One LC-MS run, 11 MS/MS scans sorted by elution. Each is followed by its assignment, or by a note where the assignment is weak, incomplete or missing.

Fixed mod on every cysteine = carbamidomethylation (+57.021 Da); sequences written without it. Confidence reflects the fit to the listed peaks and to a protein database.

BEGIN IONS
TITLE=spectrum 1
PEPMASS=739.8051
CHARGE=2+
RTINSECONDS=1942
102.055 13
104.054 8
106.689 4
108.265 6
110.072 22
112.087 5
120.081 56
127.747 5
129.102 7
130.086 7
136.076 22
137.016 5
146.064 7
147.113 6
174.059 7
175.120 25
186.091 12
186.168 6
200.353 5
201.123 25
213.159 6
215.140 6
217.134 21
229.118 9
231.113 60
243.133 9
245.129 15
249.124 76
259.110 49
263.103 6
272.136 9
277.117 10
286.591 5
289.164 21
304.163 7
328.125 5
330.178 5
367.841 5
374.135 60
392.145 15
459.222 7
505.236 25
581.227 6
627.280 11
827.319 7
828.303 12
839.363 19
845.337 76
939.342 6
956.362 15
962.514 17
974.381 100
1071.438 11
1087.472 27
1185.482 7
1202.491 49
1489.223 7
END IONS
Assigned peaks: [(175.120, "y1+"), (289.164, "y2+"), (1087.472, "y9+"), (1202.491, "y10+"), (277.117, "b2+"), (392.145, "b3+"), (505.236, "b4+"), (845.337, "b7+"), (974.381, "b8+"), (272.136, "y2-NH3+"), (1185.482, "y10-NH3+"), (259.110, "b2-H2O+"), (374.135, "b3-H2O+"), (827.319, "b7-H2O+"), (828.303, "b7-NH3+"), (956.362, "b8-H2O+"), (102.055, "a1+"), (249.124, "a2+"), (201.123, "internal-DL-CO"), (215.140, "internal-LE-CO"), (229.118, "internal-DL"), (243.133, "internal-LE"), (263.103, "internal-FD"), (112.087, "R-NH3 immonium"), (120.081, "F immonium")]
Best match: EFDLEN[-17.0265]NESENR (0.35); or EFDLENN[-17.0265]ESENR (0.35); or something else (0.30)
Observed mass: 1477.596 Da

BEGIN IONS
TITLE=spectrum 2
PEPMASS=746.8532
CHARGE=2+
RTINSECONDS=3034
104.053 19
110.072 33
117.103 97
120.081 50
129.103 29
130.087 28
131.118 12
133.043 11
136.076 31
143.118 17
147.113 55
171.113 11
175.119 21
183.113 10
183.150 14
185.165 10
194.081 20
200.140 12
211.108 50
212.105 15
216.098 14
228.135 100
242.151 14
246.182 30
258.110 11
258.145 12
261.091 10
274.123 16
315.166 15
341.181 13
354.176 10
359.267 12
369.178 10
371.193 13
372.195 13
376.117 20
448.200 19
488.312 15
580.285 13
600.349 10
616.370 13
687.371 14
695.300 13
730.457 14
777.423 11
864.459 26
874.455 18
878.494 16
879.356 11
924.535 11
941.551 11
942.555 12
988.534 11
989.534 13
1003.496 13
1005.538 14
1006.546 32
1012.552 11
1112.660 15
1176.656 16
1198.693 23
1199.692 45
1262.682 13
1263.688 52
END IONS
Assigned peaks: [(175.119, "y1+"), (874.455, "y7+"), (1003.496, "y8+"), (261.091, "b2+"), (376.117, "b3+"), (104.053, "M immonium")]
Best match: MEDLEQSWGQIR isolated at M+1 (0.70); or something else (0.30)
Observed mass: 1491.692 Da (M+1 peak)

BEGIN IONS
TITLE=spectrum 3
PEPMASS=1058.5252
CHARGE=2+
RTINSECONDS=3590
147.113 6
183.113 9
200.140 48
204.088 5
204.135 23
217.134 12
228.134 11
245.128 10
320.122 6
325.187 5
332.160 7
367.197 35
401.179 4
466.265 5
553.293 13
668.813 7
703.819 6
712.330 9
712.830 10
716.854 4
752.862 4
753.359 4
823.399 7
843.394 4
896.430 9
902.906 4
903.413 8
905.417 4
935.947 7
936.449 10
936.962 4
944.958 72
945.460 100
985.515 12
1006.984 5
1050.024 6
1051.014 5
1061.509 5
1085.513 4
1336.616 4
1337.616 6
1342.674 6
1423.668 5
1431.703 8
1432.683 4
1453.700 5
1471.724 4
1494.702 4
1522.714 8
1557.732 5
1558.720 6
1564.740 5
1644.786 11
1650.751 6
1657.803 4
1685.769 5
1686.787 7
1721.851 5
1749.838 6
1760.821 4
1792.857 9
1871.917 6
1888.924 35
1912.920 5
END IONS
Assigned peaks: [(147.113, "y1+"), (204.135, "y2+"), (367.197, "y3+"), (466.265, "y4+"), (553.293, "y5+"), (985.515, "y8+"), (1342.674, "y11+"), (1557.732, "y13+"), (1644.786, "y14+"), (896.430, "y15++"), (1888.924, "y16+"), (944.958, "y16++"), (228.134, "b2+"), (325.187, "b3+"), (903.413, "b8+"), (1650.751, "b14+"), (1749.838, "b15+"), (1912.920, "b16+"), (1453.700, "y12-NH3+"), (935.947, "y16-H2O++"), (936.449, "y16-NH3++"), (200.140, "a2+"), (1721.851, "a15+"), (1050.024, "precursor-NH3++"), (217.134, "internal-PF-CO"), (245.128, "internal-PF"), (332.160, "internal-PFS"), (945.460, "y16++ M+1")]
Best match: NIPFSSQEIDRFESVYGK (0.99)
Theoretical neutral mass: 2115.0273 Da | Observed mass: 2115.036 Da | Peptide ends: one end was not made by the enzyme

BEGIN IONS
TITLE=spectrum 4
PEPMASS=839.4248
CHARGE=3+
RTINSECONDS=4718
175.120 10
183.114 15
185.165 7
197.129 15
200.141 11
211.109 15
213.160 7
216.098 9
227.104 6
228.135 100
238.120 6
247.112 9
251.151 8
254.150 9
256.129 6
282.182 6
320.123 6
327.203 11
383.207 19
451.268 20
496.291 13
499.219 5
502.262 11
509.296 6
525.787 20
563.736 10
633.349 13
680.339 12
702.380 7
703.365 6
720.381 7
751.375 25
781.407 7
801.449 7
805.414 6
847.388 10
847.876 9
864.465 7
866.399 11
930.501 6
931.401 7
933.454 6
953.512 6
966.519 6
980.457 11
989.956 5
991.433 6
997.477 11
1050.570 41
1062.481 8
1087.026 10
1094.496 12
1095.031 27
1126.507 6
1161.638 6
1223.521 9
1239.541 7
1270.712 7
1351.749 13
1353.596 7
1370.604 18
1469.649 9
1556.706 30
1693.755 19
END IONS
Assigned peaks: [(175.120, "y1+"), (451.268, "y3+"), (680.339, "y5+"), (751.375, "y6+"), (866.399, "y7+"), (980.457, "y8+"), (1094.496, "y9+"), (1223.521, "y10+"), (1370.604, "y11+"), (1469.649, "y12+"), (1556.706, "y13+"), (1693.755, "y14+"), (847.388, "y14++"), (1095.031, "y18++"), (228.135, "b2+"), (327.203, "b3+"), (1353.596, "y11-NH3+"), (211.109, "b2-NH3+"), (702.380, "b12-H2O++"), (200.141, "a2+"), (197.129, "internal-VP"), (251.151, "internal-LH"), (383.207, "internal-PVW"), (496.291, "internal-PVWL"), (633.349, "internal-PVWLH"), (720.381, "internal-PVWLHS")]
Best match: LNVPVWLHSVFENNDANDYLR isolated at M+1 (0.99)
Theoretical neutral mass: 2514.2292 Da | Observed mass: 2515.253 Da (M+1 peak)

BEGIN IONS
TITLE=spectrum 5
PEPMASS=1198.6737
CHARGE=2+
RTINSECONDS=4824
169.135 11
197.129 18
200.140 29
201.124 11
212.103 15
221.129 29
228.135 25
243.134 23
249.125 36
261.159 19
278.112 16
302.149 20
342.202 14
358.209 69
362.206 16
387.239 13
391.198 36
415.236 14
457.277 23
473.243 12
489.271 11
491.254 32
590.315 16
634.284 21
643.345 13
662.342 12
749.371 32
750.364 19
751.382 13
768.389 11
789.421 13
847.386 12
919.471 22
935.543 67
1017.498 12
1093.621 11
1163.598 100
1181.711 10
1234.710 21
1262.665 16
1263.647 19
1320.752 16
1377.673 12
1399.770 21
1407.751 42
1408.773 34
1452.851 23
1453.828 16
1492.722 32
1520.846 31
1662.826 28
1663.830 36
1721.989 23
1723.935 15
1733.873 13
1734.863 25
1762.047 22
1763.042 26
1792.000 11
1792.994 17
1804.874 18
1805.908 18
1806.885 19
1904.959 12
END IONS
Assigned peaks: [(261.159, "y2+"), (358.209, "y3+"), (457.277, "y4+"), (1452.851, "y14+"), (1762.047, "y17+"), (228.135, "b2+"), (391.198, "b3+"), (634.284, "b5+"), (200.140, "a2+"), (1763.042, "y17+ M+1")]
Best match: NLYNEPVIATVDGLNLIVVPNK isolated at M+1 (0.85); or something else (0.15)
Theoretical neutral mass: 2394.3159 Da | Observed mass: 2395.333 Da (M+1 peak)

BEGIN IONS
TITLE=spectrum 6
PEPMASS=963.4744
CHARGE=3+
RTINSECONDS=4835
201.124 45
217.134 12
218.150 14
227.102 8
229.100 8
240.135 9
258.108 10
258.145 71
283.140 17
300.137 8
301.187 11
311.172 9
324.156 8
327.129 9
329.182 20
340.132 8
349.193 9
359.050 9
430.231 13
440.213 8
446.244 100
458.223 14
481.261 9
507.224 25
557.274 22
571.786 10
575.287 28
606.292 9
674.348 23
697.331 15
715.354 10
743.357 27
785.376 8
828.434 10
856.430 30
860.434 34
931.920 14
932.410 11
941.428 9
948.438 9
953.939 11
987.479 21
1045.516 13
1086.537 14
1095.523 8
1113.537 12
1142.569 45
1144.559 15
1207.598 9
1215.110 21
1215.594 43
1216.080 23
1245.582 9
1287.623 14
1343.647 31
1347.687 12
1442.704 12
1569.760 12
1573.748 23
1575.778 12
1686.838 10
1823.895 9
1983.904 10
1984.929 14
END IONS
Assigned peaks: [(218.150, "y2+"), (349.193, "y3+"), (446.244, "y4+"), (575.287, "y5+"), (674.348, "y6+"), (860.434, "y7+"), (1045.516, "y9+"), (1142.569, "y10+"), (571.786, "y10++"), (1343.647, "y12+"), (1442.704, "y13+"), (1573.748, "y14+"), (1686.838, "y15+"), (1823.895, "y16+"), (201.124, "b2+"), (258.145, "b3+"), (329.182, "b4+"), (458.223, "b5+"), (557.274, "y5-H2O+"), (240.135, "b3-H2O+"), (311.172, "b4-H2O+"), (440.213, "b5-H2O+"), (301.187, "a4+"), (430.231, "a5+"), (227.102, "internal-EP"), (229.100, "internal-PM"), (258.108, "internal-GAE"), (283.140, "internal-PGQ"), (300.137, "internal-PMA"), (481.261, "internal-VHLM"), (507.224, "internal-PFFD"), (606.292, "internal-PFFDV"), (697.331, "internal-PGQWVE"), (743.357, "internal-PFFDVH")]
Best match: SLGAEPFFDVHLMVSNPGQWVEPMAK isolated at M+2 (0.99)
Theoretical neutral mass: 2885.3881 Da | Observed mass: 2887.401 Da (M+2 peak)

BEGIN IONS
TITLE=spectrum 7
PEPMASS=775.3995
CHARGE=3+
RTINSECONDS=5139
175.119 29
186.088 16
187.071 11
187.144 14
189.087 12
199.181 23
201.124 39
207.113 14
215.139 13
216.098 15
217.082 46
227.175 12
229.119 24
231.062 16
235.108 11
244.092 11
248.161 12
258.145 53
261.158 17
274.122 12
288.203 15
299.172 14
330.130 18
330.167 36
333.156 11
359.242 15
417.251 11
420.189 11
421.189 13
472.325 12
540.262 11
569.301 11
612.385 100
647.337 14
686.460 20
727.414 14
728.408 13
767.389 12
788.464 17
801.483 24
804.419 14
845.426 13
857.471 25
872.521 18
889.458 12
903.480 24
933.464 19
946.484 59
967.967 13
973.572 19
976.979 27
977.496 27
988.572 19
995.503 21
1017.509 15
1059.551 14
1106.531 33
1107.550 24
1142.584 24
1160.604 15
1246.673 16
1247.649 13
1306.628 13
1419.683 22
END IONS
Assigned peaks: [(175.119, "y1+"), (612.385, "y5+"), (727.414, "y6+"), (995.503, "y8+"), (1142.584, "y9+"), (1419.683, "y11+"), (258.145, "b3+"), (903.480, "b9+"), (1017.509, "b18++"), (977.496, "y8-H2O+"), (967.967, "y16-NH3++"), (299.172, "internal-NAL"), (333.156, "internal-FNA"), (420.189, "internal-SFNA")]
Best match: SGLISFNALNYFMHDPILNR isolated at M+2 (0.60); or SGLISFN[+0.9840]ALNYFMHDPILNR isolated at M+1 (0.25); or IPTVFSAEGQFSLGLEETELR isolated at M+1 (0.10)
Observed mass: 2323.177 Da (M+2 peak)

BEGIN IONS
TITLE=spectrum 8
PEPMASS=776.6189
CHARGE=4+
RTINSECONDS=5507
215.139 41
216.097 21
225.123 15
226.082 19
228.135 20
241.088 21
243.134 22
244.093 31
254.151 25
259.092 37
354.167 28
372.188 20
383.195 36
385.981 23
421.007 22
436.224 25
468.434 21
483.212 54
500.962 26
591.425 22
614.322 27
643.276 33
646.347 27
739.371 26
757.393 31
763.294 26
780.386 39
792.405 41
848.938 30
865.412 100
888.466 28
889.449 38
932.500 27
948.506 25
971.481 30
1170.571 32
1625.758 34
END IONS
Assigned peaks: [(932.500, "y8+"), (614.322, "y11++"), (792.405, "y15++"), (848.938, "y16++"), (780.386, "y22+++"), (243.134, "b2+"), (763.294, "b6+"), (225.123, "b2-H2O+"), (354.167, "b3-H2O+"), (483.212, "b4-H2O+"), (215.139, "a2+"), (254.151, "internal-PGV"), (643.276, "internal-PGVEEM")]
Best match: ELEEMMPGVEEMIADAVHSAAQVEETKK isolated at M+2 (0.60); or something else (0.40)
Observed mass: 3102.446 Da (M+2 peak)

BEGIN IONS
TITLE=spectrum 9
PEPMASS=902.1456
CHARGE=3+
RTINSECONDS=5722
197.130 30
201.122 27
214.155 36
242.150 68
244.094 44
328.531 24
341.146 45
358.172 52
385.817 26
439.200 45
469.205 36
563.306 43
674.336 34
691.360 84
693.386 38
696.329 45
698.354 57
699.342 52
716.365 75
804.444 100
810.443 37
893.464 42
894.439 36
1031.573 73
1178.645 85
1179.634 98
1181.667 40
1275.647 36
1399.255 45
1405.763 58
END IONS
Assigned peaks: [(563.306, "y5+"), (691.360, "y6+"), (804.444, "y7+"), (1031.573, "y9+"), (1178.645, "y10+"), (1405.763, "y12+"), (242.150, "b2+"), (716.365, "b6+"), (674.336, "y6-NH3+"), (698.354, "b6-H2O+"), (699.342, "b6-NH3+"), (214.155, "a2+"), (201.122, "internal-LS"), (244.094, "internal-QD"), (341.146, "internal-PQD"), (469.205, "internal-PQDQ"), (696.329, "internal-PQDQLN")]
Best match: QIMTLEPQDQLNIFNLLQSELSK isolated at M+2 (0.90)
Theoretical neutral mass: 2701.3997 Da | Observed mass: 2703.415 Da (M+2 peak)

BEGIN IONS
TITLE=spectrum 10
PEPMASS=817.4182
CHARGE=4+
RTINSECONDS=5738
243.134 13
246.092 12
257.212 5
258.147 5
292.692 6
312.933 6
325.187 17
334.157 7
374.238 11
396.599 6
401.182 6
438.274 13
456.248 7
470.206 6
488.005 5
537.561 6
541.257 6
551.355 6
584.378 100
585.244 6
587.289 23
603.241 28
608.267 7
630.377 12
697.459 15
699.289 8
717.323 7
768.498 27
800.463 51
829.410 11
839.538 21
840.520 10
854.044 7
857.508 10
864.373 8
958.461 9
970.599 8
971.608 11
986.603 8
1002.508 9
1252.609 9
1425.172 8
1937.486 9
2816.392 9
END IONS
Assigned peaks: [(374.238, "y3+"), (584.378, "y5+"), (292.692, "y5++"), (697.459, "y6+"), (768.498, "y7+"), (839.538, "y8+"), (986.603, "y9+"), (243.134, "b2+"), (587.289, "b5+"), (470.206, "b4-H2O+"), (325.187, "internal-PLN"), (438.274, "internal-IPLN"), (603.241, "internal-PDNFE")]
Best match: ELMNVPDNFEILFMQGGGTGQFAAIPLNLK isolated at M+2 (0.75); or ELMNVPDN[+0.9840]FEILFMQGGGTGQFAAIPLNLK isolated at M+1 (0.10); or something else (0.15)
Observed mass: 3265.644 Da (M+2 peak)

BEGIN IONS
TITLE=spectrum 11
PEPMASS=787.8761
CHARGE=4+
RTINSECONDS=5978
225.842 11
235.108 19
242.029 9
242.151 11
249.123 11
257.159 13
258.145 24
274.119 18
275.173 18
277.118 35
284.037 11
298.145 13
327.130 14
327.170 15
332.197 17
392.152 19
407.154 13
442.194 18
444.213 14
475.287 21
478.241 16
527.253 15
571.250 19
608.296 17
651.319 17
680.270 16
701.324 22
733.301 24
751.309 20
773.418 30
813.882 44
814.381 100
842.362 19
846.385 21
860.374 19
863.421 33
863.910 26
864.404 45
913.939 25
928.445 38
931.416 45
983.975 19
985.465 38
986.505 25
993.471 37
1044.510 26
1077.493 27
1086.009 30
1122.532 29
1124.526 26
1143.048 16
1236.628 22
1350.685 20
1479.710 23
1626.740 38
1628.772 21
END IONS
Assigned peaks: [(275.173, "y2+"), (475.287, "y4+"), (985.465, "y8+"), (1122.532, "y9+"), (1626.740, "y13+"), (813.882, "y13++"), (863.421, "y14++"), (913.939, "y15++"), (1086.009, "y19++"), (332.197, "b3+"), (751.309, "b7+"), (864.404, "b8+"), (258.145, "y2-NH3+"), (983.975, "y17-H2O++"), (1077.493, "y19-NH3++"), (733.301, "b7-H2O+"), (846.385, "b8-H2O+"), (814.381, "y13++ M+1")]
Best match: ALFSGDCILGEGTTVFEDLHDYMTSLQK isolated at M+1 (0.90)
Theoretical neutral mass: 3146.4577 Da | Observed mass: 3147.475 Da (M+1 peak)

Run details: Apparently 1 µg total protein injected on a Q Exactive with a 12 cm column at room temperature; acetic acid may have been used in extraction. The digest was prepared with trypsin. The fragments were produced by HCD.